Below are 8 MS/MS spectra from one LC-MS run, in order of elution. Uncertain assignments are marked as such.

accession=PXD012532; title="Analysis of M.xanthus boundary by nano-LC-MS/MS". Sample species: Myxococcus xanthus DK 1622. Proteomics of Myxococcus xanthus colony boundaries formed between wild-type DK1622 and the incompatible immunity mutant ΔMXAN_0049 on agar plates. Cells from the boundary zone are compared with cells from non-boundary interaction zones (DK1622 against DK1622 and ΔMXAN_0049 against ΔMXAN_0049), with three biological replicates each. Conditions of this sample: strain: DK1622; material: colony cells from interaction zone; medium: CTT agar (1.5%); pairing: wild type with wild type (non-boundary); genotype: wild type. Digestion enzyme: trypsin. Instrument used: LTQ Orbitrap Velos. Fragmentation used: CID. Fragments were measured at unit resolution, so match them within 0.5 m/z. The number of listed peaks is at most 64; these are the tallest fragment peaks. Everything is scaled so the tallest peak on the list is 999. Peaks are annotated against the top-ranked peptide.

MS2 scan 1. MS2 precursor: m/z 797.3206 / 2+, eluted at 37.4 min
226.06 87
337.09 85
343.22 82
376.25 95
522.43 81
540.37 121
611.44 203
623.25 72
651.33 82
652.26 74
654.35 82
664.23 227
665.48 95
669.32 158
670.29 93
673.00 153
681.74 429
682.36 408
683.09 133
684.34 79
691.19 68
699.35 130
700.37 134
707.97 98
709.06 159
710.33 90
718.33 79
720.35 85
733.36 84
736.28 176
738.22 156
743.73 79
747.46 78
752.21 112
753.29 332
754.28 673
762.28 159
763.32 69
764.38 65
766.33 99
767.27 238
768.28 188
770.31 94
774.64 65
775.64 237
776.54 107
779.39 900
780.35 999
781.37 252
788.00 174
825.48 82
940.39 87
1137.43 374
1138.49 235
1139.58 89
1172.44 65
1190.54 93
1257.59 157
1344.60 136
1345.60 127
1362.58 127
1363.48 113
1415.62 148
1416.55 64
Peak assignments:
ion	m/z
y3	337.09
a6	623.25
b6	651.33
y6	654.35
b12++ or y12-H2O++	673.00
y12++	681.74
b7	780.35
b7 isotope	781.37
b8	940.39
y10	1137.43
y10 isotope	1138.49
b11	1257.59
b12	1344.60
y12	1362.58
y12 isotope	1363.48
b13	1415.62
ID: C(+57.02)APKPPEC(+57.02)TTDSAC(+57.02) - 99%

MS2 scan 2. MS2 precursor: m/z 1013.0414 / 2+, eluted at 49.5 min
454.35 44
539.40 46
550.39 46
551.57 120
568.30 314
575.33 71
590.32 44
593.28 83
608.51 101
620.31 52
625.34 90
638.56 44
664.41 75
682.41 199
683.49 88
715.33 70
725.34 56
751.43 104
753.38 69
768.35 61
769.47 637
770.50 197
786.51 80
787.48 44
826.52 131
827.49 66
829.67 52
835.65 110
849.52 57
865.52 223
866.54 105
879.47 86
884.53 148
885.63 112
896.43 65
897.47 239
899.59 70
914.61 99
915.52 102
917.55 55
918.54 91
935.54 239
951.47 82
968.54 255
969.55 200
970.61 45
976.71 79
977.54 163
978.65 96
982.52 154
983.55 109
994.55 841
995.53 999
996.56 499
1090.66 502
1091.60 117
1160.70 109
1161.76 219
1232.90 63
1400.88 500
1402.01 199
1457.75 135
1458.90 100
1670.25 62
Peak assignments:
ion	m/z
y4-NH3	454.35
y5-H2O	550.39
y5	568.30
b7	625.34
y7-NH3	751.43
y7	768.35
y18++	835.65
y8	865.52
y8 isotope	866.54
b11-H2O	917.55
b11-NH3 or y9-H2O	918.54
b11	935.54
y11	1090.66
y11 isotope	1091.60
b14	1160.70
y12	1161.76
y15	1400.88
y15 isotope	1402.01
b17	1457.75
b17 isotope	1458.90
ID: VANAPTAPAAAPGAPAEPPVQK - 90%

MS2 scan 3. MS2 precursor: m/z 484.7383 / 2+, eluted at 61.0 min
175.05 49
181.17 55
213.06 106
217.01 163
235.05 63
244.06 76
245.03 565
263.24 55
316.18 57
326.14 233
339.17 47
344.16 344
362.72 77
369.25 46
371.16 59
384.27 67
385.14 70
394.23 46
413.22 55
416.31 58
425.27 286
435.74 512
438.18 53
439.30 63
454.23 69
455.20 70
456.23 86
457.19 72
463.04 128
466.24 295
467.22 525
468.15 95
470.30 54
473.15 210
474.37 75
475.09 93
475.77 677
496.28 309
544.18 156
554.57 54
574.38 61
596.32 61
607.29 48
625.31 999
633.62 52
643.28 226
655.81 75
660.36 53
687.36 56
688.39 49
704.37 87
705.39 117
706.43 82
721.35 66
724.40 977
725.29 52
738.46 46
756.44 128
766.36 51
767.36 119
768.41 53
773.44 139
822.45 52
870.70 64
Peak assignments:
ion	m/z
y2	213.06
a2	217.01
b2	245.03
a3	316.18
y3 or b3-H2O	326.14
b3	344.16
y7++	362.72
y4	425.27
b4-H2O	455.20
b4	473.15
parent-H2O++	475.77
y5	496.28
b5	544.18
y6-H2O	607.29
y6	625.31
b6	643.28
y7	724.40
y7 isotope	725.29
b7	756.44
ID: DEVEAVLGH - 99%

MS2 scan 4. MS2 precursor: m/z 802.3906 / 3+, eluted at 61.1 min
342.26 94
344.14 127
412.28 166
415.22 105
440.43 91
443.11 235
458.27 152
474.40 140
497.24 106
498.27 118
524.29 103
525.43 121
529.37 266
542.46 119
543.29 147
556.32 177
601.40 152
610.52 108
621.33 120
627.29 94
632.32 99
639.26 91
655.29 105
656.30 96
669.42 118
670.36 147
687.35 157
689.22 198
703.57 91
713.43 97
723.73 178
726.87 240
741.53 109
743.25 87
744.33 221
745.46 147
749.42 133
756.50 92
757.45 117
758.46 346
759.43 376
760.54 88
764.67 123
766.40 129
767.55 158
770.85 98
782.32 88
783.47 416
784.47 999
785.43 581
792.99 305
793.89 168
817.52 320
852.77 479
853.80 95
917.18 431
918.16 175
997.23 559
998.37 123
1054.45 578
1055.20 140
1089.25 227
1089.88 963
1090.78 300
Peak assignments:
ion	m/z
b4	412.28
y4-NH3	524.29
y5	655.29
y13++	759.43
y15++	852.77
y16++	917.18
y17++	997.23
y18++	1054.45
y19++	1089.88
ID: LLANC(+57.02)EADAAC(+57.02)TQAYPNLRPR via the M+1 peak - 35% / LLANC(+57.02)EADAAC(+57.02)TQ(+0.98)AYPNLRPR - 25% / LLANC(+57.02)EADAAC(+57.02)TQAYPN(+0.98)LRPR - 20% / LLAN(+0.98)C(+57.02)EADAAC(+57.02)TQAYPNLRPR - 10%

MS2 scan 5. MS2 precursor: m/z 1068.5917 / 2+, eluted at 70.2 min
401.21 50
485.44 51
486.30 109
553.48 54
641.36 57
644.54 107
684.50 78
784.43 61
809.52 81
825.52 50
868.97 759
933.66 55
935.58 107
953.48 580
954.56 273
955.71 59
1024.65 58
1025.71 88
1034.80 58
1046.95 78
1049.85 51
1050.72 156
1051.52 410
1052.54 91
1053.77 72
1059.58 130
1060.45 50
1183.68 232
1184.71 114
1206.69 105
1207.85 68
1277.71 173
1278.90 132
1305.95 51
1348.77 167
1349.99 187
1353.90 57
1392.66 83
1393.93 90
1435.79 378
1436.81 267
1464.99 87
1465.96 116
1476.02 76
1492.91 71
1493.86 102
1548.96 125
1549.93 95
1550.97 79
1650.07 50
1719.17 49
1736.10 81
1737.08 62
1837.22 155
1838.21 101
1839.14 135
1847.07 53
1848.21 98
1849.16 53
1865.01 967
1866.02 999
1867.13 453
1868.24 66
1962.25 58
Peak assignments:
ion	m/z
b6-H2O	553.48
b7	684.50
y17++ or b18++	868.97
y9-H2O	935.58
y9	953.48
y9 isotope	954.56
parent-H2O++	1059.58
b12	1183.68
b12 isotope	1184.71
y11-NH3	1206.69
y11-NH3 isotope	1207.85
y12-NH3	1277.71
y12-NH3 isotope	1278.90
y13-NH3	1348.77
b14	1393.93
y14-NH3	1435.79
y14-NH3 isotope	1436.81
b15	1492.91
y17 or b18	1736.10
y18	1865.01
y18 isotope	1866.02
b20	1962.25
ID: AVTEGLISAANRPLVGVSEPR - 90%

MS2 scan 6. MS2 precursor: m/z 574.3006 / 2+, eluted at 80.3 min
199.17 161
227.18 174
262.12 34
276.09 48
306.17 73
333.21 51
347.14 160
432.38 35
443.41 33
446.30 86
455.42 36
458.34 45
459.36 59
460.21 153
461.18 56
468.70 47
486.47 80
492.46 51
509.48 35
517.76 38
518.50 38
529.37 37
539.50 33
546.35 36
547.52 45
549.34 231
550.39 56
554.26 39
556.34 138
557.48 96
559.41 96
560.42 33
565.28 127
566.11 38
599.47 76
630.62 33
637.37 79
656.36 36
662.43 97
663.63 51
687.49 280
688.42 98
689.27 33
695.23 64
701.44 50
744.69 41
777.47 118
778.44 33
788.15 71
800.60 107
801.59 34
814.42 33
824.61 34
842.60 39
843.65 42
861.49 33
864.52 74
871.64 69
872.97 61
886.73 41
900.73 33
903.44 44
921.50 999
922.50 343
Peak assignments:
ion	m/z
y2	262.12
b2	276.09
y3	333.21
b3	347.14
y4	446.30
b4	460.21
b4 isotope	461.18
y5	559.41
y5 isotope	560.42
y7	687.49
y7 isotope	688.42
b7	701.44
y8	800.60
y8 isotope	801.59
b8	814.42
y9	871.64
ID: C(+57.02)DALGALLASR via the M+1 peak - 99%

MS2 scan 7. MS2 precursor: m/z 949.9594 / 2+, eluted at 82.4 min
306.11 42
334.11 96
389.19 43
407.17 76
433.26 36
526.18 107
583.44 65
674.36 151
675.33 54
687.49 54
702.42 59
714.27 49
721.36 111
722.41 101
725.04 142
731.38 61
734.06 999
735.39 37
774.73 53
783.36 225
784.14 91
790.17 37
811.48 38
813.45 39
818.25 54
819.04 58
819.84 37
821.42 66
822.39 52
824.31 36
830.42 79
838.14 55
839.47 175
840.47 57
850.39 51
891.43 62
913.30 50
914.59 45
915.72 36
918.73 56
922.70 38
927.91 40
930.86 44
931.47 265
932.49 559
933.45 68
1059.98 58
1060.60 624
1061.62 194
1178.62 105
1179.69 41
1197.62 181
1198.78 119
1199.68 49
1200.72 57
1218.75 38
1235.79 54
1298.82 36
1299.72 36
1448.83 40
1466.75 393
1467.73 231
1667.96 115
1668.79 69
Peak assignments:
ion	m/z
a2	306.11
b2	334.11
b3	433.26
b5-H2O	583.44
a6	674.36
b6	702.42
y6	721.36
y13-H2O++	725.04
y13++	734.06
y14++	783.36
a7	811.48
b7-H2O	821.42
b7	839.47
b7 isotope	840.47
y7	850.39
y9	1060.60
y9 isotope	1061.62
b10	1178.62
y10	1197.62
y10 isotope	1198.78
y13	1466.75
y13 isotope	1467.73
b14	1667.96
b14 isotope	1668.79
ID: WFVPATHPLETWSDGR - 99%

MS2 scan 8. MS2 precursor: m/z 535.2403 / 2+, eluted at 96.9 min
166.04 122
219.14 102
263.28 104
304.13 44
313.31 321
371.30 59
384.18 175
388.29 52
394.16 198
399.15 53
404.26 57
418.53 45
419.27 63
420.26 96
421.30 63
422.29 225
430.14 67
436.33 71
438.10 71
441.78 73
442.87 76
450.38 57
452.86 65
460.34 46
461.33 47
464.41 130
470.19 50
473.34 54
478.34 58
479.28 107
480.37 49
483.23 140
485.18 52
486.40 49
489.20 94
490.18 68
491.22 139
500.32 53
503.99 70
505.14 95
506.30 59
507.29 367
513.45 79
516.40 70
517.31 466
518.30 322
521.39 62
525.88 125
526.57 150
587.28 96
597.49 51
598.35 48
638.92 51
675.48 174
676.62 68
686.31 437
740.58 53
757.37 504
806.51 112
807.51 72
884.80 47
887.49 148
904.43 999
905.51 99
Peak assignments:
ion	m/z
y1	166.04
y2	313.31
y3	384.18
b4	473.34
y4	483.23
parent-H2O++	526.57
b5	587.28
b6	686.31
b7	757.37
b8-NH3	887.49
b8	904.43
b8 isotope	905.51
ID: NGDWNVAFF - 99%